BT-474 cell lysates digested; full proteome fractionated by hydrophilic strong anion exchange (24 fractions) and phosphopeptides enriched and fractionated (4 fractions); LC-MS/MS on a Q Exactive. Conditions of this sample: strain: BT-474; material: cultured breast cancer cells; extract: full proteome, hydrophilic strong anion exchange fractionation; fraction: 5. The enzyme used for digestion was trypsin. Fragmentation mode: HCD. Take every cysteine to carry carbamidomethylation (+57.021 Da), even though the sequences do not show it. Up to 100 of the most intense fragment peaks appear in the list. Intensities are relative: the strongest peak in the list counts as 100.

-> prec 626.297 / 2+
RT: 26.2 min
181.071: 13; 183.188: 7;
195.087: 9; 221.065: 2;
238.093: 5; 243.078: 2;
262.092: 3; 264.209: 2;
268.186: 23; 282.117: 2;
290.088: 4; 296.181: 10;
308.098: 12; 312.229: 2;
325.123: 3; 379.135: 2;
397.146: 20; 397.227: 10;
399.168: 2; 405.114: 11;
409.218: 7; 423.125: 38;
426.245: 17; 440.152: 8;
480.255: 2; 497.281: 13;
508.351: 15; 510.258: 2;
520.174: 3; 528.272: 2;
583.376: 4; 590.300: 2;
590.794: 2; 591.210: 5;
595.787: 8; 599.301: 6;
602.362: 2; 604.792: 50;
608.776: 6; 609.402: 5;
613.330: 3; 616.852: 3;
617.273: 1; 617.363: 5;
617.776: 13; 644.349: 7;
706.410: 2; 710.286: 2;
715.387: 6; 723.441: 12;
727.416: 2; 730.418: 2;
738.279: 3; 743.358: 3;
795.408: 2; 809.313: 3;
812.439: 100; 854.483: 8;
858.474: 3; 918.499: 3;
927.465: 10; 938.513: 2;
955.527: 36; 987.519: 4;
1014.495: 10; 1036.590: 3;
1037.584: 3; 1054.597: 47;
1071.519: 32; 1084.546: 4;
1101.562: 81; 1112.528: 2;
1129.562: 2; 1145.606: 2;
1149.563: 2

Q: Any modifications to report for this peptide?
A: Yes. On the peptide: carbamylation on the N-terminus.

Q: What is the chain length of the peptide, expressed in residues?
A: Residues: 12.

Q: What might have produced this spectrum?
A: [Carbamyl]-HGSDPAFAPGPR 99%

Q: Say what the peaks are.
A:
ion	m/z
y4	426.245
y5	497.281
y6	644.349
y7	715.387
y8	812.439
y9	927.465
y10	1014.495
y11	1071.519
b1	181.071
b2	238.093
b3	325.123
b4	440.152
y4-NH3	409.218
y5-NH3	480.255
y8-NH3	795.408
parent-NH3++	617.776

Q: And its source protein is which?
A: Protein FAM83H (FAM83H, Q6ZRV2), residues 521 to 532.

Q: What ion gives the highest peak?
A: It is y8 at m/z 812.439: the last 8 residues (PAFAPGPR), charge 1+.

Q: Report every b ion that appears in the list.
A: b1, b2, b3 and b4.